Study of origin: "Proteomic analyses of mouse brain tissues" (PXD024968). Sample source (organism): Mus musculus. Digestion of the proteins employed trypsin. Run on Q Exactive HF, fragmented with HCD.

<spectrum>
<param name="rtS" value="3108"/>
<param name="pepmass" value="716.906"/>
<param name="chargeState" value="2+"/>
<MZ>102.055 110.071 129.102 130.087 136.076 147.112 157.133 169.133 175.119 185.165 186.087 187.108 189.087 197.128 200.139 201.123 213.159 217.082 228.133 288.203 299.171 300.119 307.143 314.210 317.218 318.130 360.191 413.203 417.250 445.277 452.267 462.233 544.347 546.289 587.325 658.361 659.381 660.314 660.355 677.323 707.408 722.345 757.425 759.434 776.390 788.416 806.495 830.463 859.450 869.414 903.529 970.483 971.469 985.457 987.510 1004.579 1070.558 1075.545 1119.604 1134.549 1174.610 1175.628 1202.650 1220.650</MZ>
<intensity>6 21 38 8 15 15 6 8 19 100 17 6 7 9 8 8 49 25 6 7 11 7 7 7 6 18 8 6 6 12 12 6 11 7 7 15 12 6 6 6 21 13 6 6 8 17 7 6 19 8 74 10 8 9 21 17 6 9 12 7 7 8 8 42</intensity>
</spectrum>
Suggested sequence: LVTDTPVYVQAVK
ID confidence: almost certain
Theoretical neutral mass: 1431.7973 Da; Matched intensity: 64%; Cleavages seen: 9 of 12; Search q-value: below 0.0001; Precursor neutral mass: 1431.797 Da; Residues the ladder does not order: L1-V2, P6-V7, A11-V12
Annotation: 129.102 [y1-H2O], 130.087 [y1-NH3], 136.076 [imm. Y], 147.112 [y1], 169.133 [internal-PV-CO], 185.165 [a2], 189.087 [internal-TD-CO], 197.128 [internal-PV], 200.139 [internal-VQ-CO], 201.123 [internal-VT], 213.159 [b2], 217.082 [internal-TD], 228.133 [internal-VQ], 299.171 [internal-VQA], 300.119 [internal-TDT-H2O], 314.210 [b3], 317.218 [y3], 318.130 [internal-TDT], 360.191 [internal-PVY], 413.203 [internal-DTPV], 445.277 [y4], 452.267 [y8 2+], 462.233 [internal-YVQA], 544.347 [y5], 707.408 [y6], 903.529 [y8], 1004.579 [y9], 1119.604 [y10], 1202.650 [y11-H2O], 1220.650 [y11]